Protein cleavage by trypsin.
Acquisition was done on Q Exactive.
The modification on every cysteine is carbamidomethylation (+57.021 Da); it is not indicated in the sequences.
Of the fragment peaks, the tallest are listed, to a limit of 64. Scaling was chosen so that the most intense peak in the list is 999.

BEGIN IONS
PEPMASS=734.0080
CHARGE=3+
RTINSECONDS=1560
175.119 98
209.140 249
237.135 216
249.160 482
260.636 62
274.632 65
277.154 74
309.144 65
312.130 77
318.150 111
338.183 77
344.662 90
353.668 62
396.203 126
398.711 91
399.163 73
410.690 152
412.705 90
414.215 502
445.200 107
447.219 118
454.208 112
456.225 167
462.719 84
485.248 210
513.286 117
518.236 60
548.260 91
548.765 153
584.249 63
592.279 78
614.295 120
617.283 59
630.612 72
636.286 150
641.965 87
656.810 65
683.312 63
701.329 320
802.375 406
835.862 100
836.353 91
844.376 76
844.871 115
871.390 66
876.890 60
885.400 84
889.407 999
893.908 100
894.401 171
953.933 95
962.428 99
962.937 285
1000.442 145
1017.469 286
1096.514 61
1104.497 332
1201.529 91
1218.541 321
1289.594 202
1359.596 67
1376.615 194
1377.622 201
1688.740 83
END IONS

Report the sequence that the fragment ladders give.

A precursor at m/z 734.0080 with charge 3+ means a neutral mass of 2199.002 Da.

We read the y series from the C-terminus, starting from water plus a proton (19.018):
y1 175.119: +156.101 = R
y2 338.183: +163.064 = Y
y3 485.248: +147.065 = F
y4 614.295: +129.047 = E
y5 701.329: +87.034 = S
y6 802.375: +101.046 = T
y7 889.407: +87.032 = S
y8 1017.469: +128.062 = Q
y9 1104.497: +87.028 = S
y10 1218.541: +114.044 = N
y11 1289.594: +71.053 = A
y12 1376.615: +87.021 = S
Taking the last y ion from MH+ leaves 823.39 = a gap, not read here

Stepping through the b ions from the N-terminus, beginning from a proton (1.007):
b2 277.154: +276.147 = a gap that could be L/I + Y
b3 414.215: +137.061 = H
b4 513.286: +99.071 = V
b ion 1096.514: +583.228 = a gap, not read here

The complement of y 1376.615 lies 311.12 from b 513.286: a gap, not read here

Partial sequence: [276.147]HV[311.12]SANSQSTSEFYR.

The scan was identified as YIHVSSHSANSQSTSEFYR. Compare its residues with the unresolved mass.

YI accounts for the 276.147 gap (calc. 276.147).
SSH accounts for the 311.12 gap (calc. 311.123).
Total: 2198.998 Da calculated, 2199.002 Da from the precursor.

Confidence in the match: 99%
Fragment assignments:
175.12 → y1
209.14 → internal HV-CO
237.14 → internal HV
249.16 → a2
277.15 → b2
312.13 → internal SSH
338.18 → y2
396.20 → b3-H2O
399.16 → internal SSHS
412.71 → b7++
414.22 → b3
445.20 → y7++
447.22 → b8-H2O++
456.23 → b8++
485.25 → y3
513.29 → b4
548.77 → b10++
592.28 → b11++
614.30 → y4
636.29 → y11-H2O++
683.31 → y5-H2O
701.33 → y5
802.38 → y6
835.86 → y15-NH3++
844.38 → y15++
844.87 → y15++ iso1
871.39 → y7-H2O
885.40 → y16-NH3++
889.41 → y7
893.91 → y16++
953.93 → y17-NH3++
962.43 → y17++
1000.44 → y8-NH3
1017.47 → y8
1096.51 → b10
1104.50 → y9
1201.53 → y10-NH3
1218.54 → y10
1289.59 → y11
1359.60 → y12-NH3
1376.62 → y12
1377.62 → y12 iso1